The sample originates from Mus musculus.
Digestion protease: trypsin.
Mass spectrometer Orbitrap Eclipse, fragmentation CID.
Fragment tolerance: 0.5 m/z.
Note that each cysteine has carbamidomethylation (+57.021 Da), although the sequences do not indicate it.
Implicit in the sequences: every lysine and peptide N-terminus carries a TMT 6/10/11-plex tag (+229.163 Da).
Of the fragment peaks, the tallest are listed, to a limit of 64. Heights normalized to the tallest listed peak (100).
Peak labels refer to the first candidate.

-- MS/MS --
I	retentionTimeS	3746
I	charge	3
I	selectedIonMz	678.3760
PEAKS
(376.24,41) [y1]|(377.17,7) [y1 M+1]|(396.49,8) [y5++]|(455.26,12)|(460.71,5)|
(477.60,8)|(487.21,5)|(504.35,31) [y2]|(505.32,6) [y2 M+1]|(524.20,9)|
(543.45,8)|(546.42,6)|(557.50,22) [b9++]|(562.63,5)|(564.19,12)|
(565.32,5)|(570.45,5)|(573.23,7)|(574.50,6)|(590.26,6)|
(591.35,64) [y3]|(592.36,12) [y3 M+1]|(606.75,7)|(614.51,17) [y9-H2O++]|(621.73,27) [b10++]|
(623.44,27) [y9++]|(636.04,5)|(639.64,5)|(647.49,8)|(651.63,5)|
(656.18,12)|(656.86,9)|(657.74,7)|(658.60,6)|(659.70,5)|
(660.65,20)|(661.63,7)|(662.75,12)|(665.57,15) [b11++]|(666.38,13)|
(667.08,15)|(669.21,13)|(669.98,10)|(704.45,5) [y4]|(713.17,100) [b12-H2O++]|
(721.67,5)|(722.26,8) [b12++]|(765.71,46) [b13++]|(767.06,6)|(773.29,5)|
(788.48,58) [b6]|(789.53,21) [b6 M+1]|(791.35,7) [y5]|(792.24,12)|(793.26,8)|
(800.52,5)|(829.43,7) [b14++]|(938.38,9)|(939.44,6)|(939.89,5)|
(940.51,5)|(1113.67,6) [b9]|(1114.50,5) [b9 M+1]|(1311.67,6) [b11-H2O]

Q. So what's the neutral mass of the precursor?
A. 2032.106 Da, i.e. (m/z − 1.00728) × 3.

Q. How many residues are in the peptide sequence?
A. Residues: 15.

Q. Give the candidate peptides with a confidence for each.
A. GIDSSVPDIESLSQK [99%]